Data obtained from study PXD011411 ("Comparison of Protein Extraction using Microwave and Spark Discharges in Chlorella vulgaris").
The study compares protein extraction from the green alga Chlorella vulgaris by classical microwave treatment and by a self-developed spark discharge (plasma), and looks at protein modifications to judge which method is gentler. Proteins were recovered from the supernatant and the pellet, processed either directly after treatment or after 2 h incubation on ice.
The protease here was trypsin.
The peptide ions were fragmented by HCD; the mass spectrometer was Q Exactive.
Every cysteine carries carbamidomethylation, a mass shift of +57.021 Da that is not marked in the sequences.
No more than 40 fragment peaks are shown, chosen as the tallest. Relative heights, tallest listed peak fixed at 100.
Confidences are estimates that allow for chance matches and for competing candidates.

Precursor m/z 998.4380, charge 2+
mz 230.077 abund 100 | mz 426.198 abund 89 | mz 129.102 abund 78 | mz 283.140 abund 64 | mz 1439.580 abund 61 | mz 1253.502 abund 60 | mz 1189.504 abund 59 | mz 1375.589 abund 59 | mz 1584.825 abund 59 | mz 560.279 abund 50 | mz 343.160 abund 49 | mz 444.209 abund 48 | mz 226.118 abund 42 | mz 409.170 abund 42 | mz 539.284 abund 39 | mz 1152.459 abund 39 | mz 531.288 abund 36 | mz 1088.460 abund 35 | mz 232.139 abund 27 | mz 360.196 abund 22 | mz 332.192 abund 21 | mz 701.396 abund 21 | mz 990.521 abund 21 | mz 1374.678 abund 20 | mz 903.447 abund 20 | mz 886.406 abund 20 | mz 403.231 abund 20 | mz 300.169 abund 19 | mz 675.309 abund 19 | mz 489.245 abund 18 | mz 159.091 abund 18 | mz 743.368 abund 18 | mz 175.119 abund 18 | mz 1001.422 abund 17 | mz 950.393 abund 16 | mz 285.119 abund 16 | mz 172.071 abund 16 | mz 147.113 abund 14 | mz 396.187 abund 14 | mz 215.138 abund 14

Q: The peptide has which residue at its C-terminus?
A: Arginine, written R.

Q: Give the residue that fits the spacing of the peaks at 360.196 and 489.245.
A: That is a gap of 129.049, so it matches glutamate (E) (residue mass 129.043).

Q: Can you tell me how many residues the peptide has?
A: The peptide has 17 residues.

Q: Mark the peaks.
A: y1 (175.119) | y2 (232.139) | y3 (360.196) | y4 (489.245) | y5 (560.279) | y6 (675.309) | y8 (950.393) | y10 (1152.459) | y11 (1253.502) | y12 (1439.580) | b2 (230.077) | b3 (343.160) | b4 (444.209) | b6 (743.368) | y9-CH4SO (1001.422) | y10-CH4SO (1088.460) | y11-CH4SO (1189.504) | y12-CH4SO (1375.589) | b4-H2O (426.198) | b5-H2O (539.284) | int(LT) (215.138) | int(LW) (300.169) | immonium W (159.091)

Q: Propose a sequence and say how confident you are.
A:
* DNLTLWTSDM(ox)QDAEQGR [99%]

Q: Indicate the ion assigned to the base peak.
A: You are looking at b2 at m/z 230.077, which corresponds to the first 2 residues (DN), charge 1+.

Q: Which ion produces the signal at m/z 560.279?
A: The annotation at m/z 560.279 is y5, which stands for the last 5 residues (AEQGR), charge 1+.